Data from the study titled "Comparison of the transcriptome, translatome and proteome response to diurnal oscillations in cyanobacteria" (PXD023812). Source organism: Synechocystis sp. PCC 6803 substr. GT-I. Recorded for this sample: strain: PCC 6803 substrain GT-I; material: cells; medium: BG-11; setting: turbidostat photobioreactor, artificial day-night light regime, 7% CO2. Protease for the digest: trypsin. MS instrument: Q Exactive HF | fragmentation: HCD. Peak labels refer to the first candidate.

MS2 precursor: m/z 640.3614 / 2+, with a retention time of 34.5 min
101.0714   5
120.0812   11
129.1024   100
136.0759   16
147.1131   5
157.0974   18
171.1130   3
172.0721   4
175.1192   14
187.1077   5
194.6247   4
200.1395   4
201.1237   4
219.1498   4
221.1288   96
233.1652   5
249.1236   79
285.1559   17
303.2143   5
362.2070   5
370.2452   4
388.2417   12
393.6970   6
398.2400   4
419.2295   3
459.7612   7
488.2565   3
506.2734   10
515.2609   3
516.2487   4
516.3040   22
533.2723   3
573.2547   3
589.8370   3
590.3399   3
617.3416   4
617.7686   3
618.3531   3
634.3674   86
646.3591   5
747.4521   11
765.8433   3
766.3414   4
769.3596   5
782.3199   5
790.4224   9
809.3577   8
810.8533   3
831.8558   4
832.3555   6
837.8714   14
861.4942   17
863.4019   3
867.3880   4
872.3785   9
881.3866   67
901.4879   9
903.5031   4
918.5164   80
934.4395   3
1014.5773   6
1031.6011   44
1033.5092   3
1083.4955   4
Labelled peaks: imm F (120.0812) | y1-H2O (129.1024) | imm Y (136.0759) | y1 (147.1131) | IG internal (171.1130) | GN internal (172.0721) | a2 (221.1288) | b2 (249.1236) | IGN internal (285.1559) | y2 (303.2143) | b3 (362.2070) | IGNL internal (398.2400) | b4 (419.2295) | y8^2 (459.7612) | b5-H2O (515.2609) | b5-NH3 (516.2487) | y9^2 (516.3040) | b5 (533.2723) | y10^2 (589.8370) | y10^2 M+1 (590.3399) | y5-NH3 (617.3416) | y5 (634.3674) | b6 (646.3591) | y6 (747.4521) | y7 (861.4942) | y8-NH3 (901.4879) | y8 (918.5164) | y9-NH3 (1014.5773) | y9 (1031.6011)
Ranked matches: {"TFIGNLPAYRK": "99%"}
Modified residues: none
Molecular formula: C60H94N16O15
Theoretical neutral mass: 1278.7085 Da
Precursor mass error: -0.2 ppm
Intensity explained: 71%
Backbone bonds with an ion: 8 of 10
From protein: Photosystem I reaction center subunit XI (psaL, P37277)
Order not shown by the fragments: P7-Y9